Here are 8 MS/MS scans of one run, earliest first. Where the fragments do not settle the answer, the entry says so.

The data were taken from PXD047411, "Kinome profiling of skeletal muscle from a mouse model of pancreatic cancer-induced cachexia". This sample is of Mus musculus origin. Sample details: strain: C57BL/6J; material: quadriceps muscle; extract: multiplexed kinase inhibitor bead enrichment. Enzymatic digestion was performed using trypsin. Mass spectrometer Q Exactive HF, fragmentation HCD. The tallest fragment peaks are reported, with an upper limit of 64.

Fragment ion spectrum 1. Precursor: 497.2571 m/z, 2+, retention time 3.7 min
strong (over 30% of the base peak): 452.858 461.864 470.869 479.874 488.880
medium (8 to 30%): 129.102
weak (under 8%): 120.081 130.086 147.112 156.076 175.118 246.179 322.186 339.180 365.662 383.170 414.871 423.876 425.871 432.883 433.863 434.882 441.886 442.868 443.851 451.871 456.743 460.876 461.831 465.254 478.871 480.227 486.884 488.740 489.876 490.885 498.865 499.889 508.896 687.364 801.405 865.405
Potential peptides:
1. KNM[Oxidation]EQTVK (fairly confident, 90%)
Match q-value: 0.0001
Annotated peaks:
129.102  y1-18
147.112  y1
801.405  y7-64
130.086  y1-17
465.254  parent-64^2
865.405  y7
687.364  y6-64
246.179  y2
488.740  parent-17^2
365.662  b6-18^2

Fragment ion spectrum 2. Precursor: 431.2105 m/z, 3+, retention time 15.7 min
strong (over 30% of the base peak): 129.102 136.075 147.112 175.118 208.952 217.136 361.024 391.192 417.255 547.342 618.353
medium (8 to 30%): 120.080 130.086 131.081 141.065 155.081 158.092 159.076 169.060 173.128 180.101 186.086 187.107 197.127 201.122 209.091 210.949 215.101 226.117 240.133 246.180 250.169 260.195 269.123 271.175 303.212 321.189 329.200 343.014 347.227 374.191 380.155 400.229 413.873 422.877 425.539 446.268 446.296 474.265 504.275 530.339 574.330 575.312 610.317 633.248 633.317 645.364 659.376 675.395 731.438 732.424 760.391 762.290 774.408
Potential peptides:
1. MKEEEQAGKNK (leaning, 65%)
2. another sequence or form (doubtful, 35%)
Annotated peaks:
129.102  y1-18
147.112  y1
130.086  y1-17
645.364  y6
131.081  y2^2
446.268  y4
774.408  y7
425.539  parent-17^3

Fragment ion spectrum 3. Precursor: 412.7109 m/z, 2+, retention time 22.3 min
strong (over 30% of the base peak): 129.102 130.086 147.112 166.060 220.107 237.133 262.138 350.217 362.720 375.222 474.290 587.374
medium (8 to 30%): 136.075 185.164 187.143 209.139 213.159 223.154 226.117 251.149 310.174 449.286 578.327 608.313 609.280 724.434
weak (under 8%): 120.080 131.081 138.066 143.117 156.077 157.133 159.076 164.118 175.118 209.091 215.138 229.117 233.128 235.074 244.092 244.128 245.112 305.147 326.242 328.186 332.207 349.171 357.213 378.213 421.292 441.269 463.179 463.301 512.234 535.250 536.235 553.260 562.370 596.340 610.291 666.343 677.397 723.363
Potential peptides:
1. TGIQDYK (fairly confident, 90%)
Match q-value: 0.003
Annotated peaks:
147.112  y1
129.102  y1-18
130.086  y1-17
136.075  Imm-Y
310.174  y2
723.363  y6
553.260  y4
536.235  y4-17
131.081  a2
159.076  b2
666.343  y5
535.250  y4-18
Probably co-isolated: VHIVIDK, charge 2, m/z 412.25; its peaks: b2 237.133, y2 262.138, b3 350.217, y3 375.222, b4 449.286, y4 474.290, b5 562.370, y5 587.374, b6 677.397, y6 724.434

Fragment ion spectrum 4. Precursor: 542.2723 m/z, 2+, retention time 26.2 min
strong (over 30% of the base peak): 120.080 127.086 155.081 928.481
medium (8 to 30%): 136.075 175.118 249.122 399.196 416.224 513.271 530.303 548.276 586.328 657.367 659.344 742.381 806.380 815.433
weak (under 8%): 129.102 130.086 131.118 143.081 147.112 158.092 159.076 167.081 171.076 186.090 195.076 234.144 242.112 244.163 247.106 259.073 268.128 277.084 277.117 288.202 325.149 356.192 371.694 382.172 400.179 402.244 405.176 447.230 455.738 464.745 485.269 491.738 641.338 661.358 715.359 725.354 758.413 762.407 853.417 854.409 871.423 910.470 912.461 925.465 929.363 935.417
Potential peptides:
1. GTYTITASNR (fairly confident, 90%)
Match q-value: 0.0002
Annotated peaks:
548.276  y5
136.075  Imm-Y
175.118  y1
762.407  y7
661.358  y6
447.230  y4
405.176  b4-18
925.465  y8
158.092  y1-17
159.076  b2
Probably co-isolated: FEM[Oxidation]EQNLR, charge 2, m/z 541.75; its peaks: b2 277.117, y2 288.202, y3 402.244, y4 530.303, y5 659.344, y6 806.380, y7 935.417

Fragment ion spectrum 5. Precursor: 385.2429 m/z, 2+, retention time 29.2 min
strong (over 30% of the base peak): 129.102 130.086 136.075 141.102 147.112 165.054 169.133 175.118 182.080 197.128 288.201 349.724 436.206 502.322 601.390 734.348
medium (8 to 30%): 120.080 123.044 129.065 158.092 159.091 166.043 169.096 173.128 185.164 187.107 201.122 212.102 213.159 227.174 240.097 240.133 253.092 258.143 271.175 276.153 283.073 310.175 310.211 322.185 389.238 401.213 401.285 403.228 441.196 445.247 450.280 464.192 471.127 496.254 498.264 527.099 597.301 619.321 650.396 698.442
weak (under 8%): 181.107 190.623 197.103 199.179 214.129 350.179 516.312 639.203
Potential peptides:
1. APVILEK (confident, 99%)
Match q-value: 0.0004
Annotated peaks:
129.102  y1-18
349.724  y6^2
147.112  y1
502.322  y4
601.390  y5
141.102  a2
130.086  y1-17
389.238  y3
276.153  y2
169.096  b2
258.143  y2-18
310.211  int. PVI
698.442  y6

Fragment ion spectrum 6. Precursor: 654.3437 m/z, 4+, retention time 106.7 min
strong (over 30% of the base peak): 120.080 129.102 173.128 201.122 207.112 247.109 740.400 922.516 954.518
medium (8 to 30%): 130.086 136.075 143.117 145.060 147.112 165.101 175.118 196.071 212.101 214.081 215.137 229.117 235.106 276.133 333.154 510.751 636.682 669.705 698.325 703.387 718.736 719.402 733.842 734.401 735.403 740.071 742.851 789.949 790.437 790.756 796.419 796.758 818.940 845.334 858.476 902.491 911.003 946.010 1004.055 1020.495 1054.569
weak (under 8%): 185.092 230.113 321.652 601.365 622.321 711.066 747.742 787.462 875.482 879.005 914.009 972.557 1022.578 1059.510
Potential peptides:
1. GSSFQTVSALFRENLNKLM[Oxidation]TNLK (fairly confident, 90%)
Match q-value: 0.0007
Annotated peaks:
120.080  Imm-F
129.102  y1-18
954.518  y16^2
922.516  y16-64^2
214.081  b3-18
147.112  y1
703.387  y18^3
636.682  y16^3
1054.569  y18^2
735.403  y6
902.491  y15-17^2
911.003  y15^2
145.060  b2
1004.055  y17^2
130.086  y1-17
669.705  y17^3
946.010  y16-17^2
818.940  y13^2
875.482  y14^2
622.321  y5
1022.578  y18-64^2
879.005  y15-64^2

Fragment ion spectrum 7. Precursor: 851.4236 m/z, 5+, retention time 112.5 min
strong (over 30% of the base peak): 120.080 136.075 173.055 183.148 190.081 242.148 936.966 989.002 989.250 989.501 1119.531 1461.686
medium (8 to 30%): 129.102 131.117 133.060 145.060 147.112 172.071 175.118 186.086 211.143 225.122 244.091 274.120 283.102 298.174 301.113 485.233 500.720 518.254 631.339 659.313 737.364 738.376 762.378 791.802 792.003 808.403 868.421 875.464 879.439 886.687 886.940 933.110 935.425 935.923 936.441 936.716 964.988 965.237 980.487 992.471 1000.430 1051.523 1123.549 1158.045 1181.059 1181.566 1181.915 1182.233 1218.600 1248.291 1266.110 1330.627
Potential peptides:
1. DGQPLSLGPHIEIVHEGLDYYALHIRDTLPEDTGYYR (fairly confident, 90%)
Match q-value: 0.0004
Annotated peaks:
136.075  Imm-Y
173.055  b2
301.113  b3
1181.566  y30^3
659.313  y5
145.060  a2
500.720  y8^2
1266.110  y21^2
1330.627  y22^2
1123.549  y18^2
175.118  y1
1000.430  y8
298.174  int. PLS
1248.291  y32^3
1181.059  y19^2
283.102  b3-18
933.110  y23^3
868.421  y14^2

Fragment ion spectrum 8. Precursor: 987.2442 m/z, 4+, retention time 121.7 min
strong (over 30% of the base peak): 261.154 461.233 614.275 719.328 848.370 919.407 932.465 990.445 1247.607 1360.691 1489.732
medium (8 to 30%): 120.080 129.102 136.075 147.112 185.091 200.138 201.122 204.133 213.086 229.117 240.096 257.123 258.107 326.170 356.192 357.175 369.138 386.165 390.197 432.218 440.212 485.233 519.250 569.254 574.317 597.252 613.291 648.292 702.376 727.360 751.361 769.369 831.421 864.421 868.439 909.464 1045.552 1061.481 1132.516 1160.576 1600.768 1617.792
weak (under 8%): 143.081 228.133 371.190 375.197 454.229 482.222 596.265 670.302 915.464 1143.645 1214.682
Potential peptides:
1. DPLNETVVGLYQKSSMKTLAYLFSGAAAAAEAESGGGGGK (confident, 99%)
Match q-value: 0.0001
Annotated peaks:
919.407  y11
261.154  y3
990.445  y12
848.370  y10
719.328  y9
120.080  Imm-F
1061.481  y13
519.250  y7
201.122  int. TV
648.292  y8
136.075  Imm-Y
357.175  int. LNE
432.218  y6
569.254  b5
129.102  y1-18
868.439  b8
769.369  b7
326.170  b3
213.086  b2
1132.516  y14
440.212  b4
147.112  y1
751.361  b7-18
204.133  y2
185.091  a2
143.081  int. AA
375.197  y5
454.229  int. PLNE
670.302  b6
Probably co-isolated: NLQQEISDLTEQIAEGGK, charge 2, m/z 986.99; its peaks: b2 228.133, b3 356.192, y4 390.197, y5 461.233, y6 574.317, b5 613.291, y7 702.376, y8 831.421, y9 932.465, y10 1045.552, y11 1160.576, y12 1247.607, y13 1360.691, y14 1489.732, y15 1617.792